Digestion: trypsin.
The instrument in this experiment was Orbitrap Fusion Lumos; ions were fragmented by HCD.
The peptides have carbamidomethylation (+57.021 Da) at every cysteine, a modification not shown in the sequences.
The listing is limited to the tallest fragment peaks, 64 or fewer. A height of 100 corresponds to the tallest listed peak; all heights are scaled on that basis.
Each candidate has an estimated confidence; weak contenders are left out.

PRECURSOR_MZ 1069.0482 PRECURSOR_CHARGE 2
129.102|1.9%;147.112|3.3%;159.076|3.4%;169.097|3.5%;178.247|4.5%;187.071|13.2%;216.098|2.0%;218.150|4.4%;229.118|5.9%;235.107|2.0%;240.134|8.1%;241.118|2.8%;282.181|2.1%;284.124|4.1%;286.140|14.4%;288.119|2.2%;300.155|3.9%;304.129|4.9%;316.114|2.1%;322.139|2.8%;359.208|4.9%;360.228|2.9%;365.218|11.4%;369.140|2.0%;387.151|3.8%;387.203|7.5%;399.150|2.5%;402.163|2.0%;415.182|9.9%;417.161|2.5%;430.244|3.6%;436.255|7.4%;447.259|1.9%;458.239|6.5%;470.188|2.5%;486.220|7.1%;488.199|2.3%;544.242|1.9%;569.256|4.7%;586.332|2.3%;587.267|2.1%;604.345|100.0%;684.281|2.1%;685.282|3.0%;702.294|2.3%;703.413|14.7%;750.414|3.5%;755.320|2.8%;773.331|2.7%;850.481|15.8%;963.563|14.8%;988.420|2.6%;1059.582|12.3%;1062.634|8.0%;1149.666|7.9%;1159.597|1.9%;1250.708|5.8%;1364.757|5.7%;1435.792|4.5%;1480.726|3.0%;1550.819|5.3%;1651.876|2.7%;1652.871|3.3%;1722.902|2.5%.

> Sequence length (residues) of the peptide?
The peptide has 21 residues.

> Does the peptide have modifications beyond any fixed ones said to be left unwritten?
Yes, the peptide has deamidation on N7.

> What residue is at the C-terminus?
Residue: lysine (K).

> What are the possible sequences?
1. DAVEATN(deam)ANTSVIFVPAAFAK	0.99

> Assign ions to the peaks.
129.102 is y1-H2O; 147.112 is y1; 159.076 is a2; 169.097 is int(PA); 187.071 is b2; 216.098 is int(NT); 218.150 is y2; 229.118 is int(VE); 240.134 is int(PAA); 286.140 is b3; 288.119 is int(ATN(deam)); 300.155 is int(AVE); 360.228 is int(VIF); 365.218 is y3; 387.203 is int(PAAF); 402.163 is int(TN(deam)AN); 415.182 is b4; 417.161 is int(EATN(deam)); 436.255 is y4; 447.259 is int(SVIF); 458.239 is int(PAAFA); 486.220 is b5; 569.256 is b6-H2O; 587.267 is b6; 604.345 is y6; 684.281 is b7-H2O; 702.294 is b7; 703.413 is y7; 755.320 is b8-H2O; 773.331 is b8; 850.481 is y8; 963.563 is y9; 988.420 is b10; 1062.634 is y10; 1149.666 is y11; 1250.708 is y12; 1364.757 is y13; 1435.792 is y14; 1550.819 is y15; 1651.876 is y16; 1652.871 is y16 M+1; 1722.902 is y17

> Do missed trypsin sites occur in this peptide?
Missed cleavages: none.

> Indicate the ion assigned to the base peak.
Ion: y6. m/z: 604.345. Corresponds to the last 6 residues (PAAFAK), charge 1+.

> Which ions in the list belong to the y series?
y1, y2, y3, y4, y6, y7, y8, y9, y10, y11, y12, y13, y14, y15, y16 and y17.

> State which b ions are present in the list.
b2, b3, b4, b5, b6, b7, b8 and b10.